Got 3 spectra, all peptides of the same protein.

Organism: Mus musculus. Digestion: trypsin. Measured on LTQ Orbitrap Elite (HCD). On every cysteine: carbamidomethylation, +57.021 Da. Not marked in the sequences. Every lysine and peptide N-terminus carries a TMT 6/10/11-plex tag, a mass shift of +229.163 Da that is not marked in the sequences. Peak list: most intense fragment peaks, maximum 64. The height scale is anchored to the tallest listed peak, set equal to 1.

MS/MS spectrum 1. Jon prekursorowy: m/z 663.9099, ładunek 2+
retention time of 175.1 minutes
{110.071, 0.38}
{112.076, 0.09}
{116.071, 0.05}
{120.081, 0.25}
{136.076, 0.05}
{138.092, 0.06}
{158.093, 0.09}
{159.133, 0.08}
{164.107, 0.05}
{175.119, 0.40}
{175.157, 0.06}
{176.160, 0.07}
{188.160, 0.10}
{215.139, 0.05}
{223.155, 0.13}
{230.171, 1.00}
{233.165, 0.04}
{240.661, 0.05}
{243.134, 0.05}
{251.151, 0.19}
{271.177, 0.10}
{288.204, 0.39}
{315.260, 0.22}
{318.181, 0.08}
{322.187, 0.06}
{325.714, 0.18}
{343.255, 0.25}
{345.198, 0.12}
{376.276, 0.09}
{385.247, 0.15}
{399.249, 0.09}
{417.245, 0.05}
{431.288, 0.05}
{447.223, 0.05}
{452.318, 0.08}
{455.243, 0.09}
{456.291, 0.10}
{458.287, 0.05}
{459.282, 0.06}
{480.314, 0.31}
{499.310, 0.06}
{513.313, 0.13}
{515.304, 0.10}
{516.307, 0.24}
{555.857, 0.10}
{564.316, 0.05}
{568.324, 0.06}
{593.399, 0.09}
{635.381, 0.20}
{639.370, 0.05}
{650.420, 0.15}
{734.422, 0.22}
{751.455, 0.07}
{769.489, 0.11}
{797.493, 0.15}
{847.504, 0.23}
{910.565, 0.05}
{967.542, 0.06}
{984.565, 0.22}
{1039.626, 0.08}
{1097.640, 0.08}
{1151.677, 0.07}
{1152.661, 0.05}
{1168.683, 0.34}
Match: LHLGFIEIR, 99%
Annotated peaks: {"175.119": "y1", "288.204": "y2", "417.245": "y3", "734.422": "y6", "847.504": "y7", "984.565": "y8", "343.255": "b1", "480.314": "b2", "593.399": "b3", "650.420": "b4", "325.714": "b4^2+", "797.493": "b5", "399.249": "b5^2+", "910.565": "b6", "1039.626": "b7", "158.093": "y1-NH3", "271.177": "y2-NH3", "967.542": "y8-NH3", "315.260": "a1", "452.318": "a2", "769.489": "a5", "215.139": "int. IE-CO", "223.155": "int. HL-CO", "243.134": "int. IE", "251.151": "int. HL", "318.181": "int. LGF", "447.223": "int. GFIE", "455.243": "int. HLGF", "110.071": "immonium H", "120.081": "immonium F", "230.171": "whole tag"}

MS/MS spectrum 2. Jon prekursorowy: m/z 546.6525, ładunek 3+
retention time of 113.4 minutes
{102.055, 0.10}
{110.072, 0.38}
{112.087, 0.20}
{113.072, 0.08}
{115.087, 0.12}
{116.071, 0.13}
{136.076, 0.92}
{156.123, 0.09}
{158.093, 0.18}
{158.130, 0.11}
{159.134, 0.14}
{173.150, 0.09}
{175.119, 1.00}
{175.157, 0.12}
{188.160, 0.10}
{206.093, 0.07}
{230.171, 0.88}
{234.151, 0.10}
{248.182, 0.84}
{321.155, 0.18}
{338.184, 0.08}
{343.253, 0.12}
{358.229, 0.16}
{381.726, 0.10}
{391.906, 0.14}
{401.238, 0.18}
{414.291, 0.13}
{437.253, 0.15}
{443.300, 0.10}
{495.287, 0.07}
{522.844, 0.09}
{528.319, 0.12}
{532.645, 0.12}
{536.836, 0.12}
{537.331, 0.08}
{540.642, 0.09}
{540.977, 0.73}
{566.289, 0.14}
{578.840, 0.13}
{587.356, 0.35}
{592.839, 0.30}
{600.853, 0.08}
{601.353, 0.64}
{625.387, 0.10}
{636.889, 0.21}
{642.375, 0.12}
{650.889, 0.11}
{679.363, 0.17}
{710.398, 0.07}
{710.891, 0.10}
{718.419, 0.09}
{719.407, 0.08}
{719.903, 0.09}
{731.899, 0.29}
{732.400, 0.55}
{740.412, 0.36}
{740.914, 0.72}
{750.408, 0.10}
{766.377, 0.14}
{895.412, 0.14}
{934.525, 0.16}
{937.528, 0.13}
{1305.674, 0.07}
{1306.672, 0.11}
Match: KREAEEVYR, 99%
Annotated peaks: {"175.119": "y1", "338.184": "y2", "437.253": "y3", "566.289": "y4", "766.377": "y6", "895.412": "y7", "536.836": "b5^2+", "601.353": "b6^2+", "650.889": "b7^2+", "158.093": "y1-NH3", "321.155": "y2-NH3", "528.319": "b5-NH3^2+", "592.839": "b6-NH3^2+", "642.375": "b7-NH3^2+", "540.977": "precursor-NH3^3+", "102.055": "immonium E", "112.087": "immonium R-NH3", "136.076": "immonium Y", "230.171": "whole tag"}

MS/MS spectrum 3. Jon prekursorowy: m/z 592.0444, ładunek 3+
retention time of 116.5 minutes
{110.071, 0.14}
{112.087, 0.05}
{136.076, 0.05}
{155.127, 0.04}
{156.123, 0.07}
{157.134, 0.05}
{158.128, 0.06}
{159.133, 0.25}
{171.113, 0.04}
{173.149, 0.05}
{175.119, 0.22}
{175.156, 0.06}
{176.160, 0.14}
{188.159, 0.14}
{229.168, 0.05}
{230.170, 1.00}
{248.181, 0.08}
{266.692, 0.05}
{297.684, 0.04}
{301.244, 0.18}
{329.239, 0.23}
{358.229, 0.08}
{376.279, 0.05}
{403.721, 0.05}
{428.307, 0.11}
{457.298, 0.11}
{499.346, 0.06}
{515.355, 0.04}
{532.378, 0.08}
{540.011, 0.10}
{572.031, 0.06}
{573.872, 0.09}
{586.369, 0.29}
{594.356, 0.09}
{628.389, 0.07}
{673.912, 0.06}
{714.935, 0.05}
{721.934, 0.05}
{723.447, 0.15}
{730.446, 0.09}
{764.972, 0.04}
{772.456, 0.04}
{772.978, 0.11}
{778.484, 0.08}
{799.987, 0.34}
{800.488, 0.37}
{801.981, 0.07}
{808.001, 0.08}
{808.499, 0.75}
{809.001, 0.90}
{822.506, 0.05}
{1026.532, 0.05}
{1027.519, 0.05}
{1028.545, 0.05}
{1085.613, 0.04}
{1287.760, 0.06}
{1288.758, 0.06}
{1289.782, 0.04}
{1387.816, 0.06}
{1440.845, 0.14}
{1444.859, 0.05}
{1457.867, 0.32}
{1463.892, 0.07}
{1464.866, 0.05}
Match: VVAEKQEKR, 99%
Annotated peaks: {"175.119": "y1", "532.378": "y2", "266.692": "y2^2+", "573.872": "y5^2+", "673.912": "y7^2+", "723.447": "y8^2+", "329.239": "b1", "428.307": "b2", "499.346": "b3", "628.389": "b4", "515.355": "y2-NH3", "772.456": "y4-NH3", "714.935": "y8-NH3^2+", "301.244": "a1", "586.369": "precursor-NH3^3+", "112.087": "immonium R-NH3", "230.170": "whole tag"}

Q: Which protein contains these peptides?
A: Putative RNA-binding protein Luc7-like 2 (Luc7l2, Q7TNC4).

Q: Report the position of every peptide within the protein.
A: KREAEEVYR (166-174), LHLGFIEIR (214-222), VVAEKQEKR (231-239).

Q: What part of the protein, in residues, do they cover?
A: 27 of 392 amino acid residues (7%).